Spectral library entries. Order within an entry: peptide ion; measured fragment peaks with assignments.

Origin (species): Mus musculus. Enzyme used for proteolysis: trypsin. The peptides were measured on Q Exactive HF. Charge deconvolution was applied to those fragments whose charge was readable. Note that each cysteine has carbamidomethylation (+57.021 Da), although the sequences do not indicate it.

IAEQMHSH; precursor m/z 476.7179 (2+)
1) 69.070=43
2) 70.065=61
3) 72.080=33
4) 73.046=25
5) 74.060=67
6) 84.044=97 "Imm-E-H2O"
7) 84.080=75
8) 86.096=999 "Imm-L/I"
9) 91.057=61
10) 101.070=86 "Imm-Q"
11) 102.055=48 "Imm-E"
12) 104.052=103 "Imm-M"
13) 110.071=200 "Imm-H"
14) 112.087=19
15) 129.065=25
16) 129.102=88
17) 130.086=20
18) 131.081=33
19) 147.076=23
20) 147.112=40
21) 149.045=31
22) 155.081=24
23) 156.076=165 "y1"
24) 157.133=279 "a2"
25) 159.076=42
26) 167.055=64
27) 173.091=64 "AE-CO internal"
28) 173.127=26
29) 175.119=88
30) 178.053=45
31) 185.128=176 "b2"
32) 187.108=36
33) 187.144=122
34) 188.073=21
35) 201.086=59 "AE internal"
36) 201.123=38
37) 212.101=23
38) 215.139=29
39) 221.083=43
40) 223.063=57
41) 224.063=29
42) 225.042=90
43) 225.097=73 "y2-H2O"
44) 233.095=35
45) 239.094=112
46) 243.108=107 "y2"
47) 295.102=52
48) 299.061=71
49) 311.130=33 "y5-H2O^2"
50) 311.624=33 "y5-NH3^2"
51) 329.145=28 "AEQ internal"
52) 359.027=25
53) 360.026=50
54) 362.156=32 "y3-H2O"
55) 369.120=25
56) 380.170=65 "y3"
57) 388.059=21
58) 420.174=32 "y7^2"
59) 511.205=42 "y4"
60) 577.292=45
61) 584.785=20
62) 622.237=26 "y5-NH3"
63) 626.323=24
64) 750.293=104 "y6-H2O"
Assignment confidence: 0.99